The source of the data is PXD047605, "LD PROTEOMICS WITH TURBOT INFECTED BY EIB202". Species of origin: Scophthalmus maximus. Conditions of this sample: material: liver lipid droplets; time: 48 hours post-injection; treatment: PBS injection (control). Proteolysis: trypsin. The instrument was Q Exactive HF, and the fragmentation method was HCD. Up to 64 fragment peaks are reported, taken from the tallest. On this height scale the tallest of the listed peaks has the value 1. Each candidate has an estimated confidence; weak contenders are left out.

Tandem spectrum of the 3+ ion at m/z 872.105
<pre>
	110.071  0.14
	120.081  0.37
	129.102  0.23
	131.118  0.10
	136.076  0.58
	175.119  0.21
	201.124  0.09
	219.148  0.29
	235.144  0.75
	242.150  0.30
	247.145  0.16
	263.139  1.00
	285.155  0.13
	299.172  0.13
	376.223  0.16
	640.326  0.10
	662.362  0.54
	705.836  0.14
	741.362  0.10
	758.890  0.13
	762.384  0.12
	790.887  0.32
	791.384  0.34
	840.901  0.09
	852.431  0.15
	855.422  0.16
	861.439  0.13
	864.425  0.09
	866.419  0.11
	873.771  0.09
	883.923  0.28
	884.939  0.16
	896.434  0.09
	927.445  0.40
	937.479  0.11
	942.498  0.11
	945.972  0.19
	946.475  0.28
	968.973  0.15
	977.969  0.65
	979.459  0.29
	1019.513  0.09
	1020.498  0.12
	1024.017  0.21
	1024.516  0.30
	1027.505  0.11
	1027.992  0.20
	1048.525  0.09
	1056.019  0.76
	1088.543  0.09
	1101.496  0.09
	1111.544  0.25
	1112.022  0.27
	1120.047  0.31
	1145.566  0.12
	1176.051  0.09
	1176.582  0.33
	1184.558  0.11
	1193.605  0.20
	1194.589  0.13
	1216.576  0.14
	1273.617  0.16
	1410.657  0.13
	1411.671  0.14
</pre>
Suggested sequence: YVLQGVTSWGLGC[Carbamidomethyl]ANAM[Oxidation]KPGVYAR - near certain, 99%
Molecular formula: C116H180N32O33S2
Explained intensity: 66%
Cleavages seen: 13 of 23
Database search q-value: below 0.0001
Observed mass: 2613.293 Da
Marked peaks:
m/z 136.076: immonium Y
m/z 175.119: y_1+
m/z 201.124: int. VT
m/z 235.144: a_2+
m/z 242.150: int. LQ
m/z 263.139: b_2+
m/z 285.155: int. QGV
m/z 299.172: int. LQG
m/z 376.223: b_3+
m/z 662.362: y_6+
m/z 705.836: y_13++
m/z 758.890: y_15-CH4SO++
m/z 762.384: y_14++
m/z 790.887: y_15++
m/z 791.384: y_15++ isotope
m/z 866.419: parent-NH3+++
m/z 883.923: y_16++
m/z 927.445: y_17++
m/z 945.972: y_18-CH4SO++
m/z 946.475: y_18-CH4SO++ isotope
m/z 968.973: y_18-H2O++
m/z 977.969: y_18++
m/z 1024.017: y_20-CH4SO++
m/z 1024.516: y_20-CH4SO++ isotope
m/z 1027.505: y_19++
m/z 1056.019: y_20++
m/z 1120.047: y_21++
m/z 1176.582: y_22++
m/z 1193.605: y_11+
m/z 1410.657: y_13+
m/z 1411.671: y_13+ isotope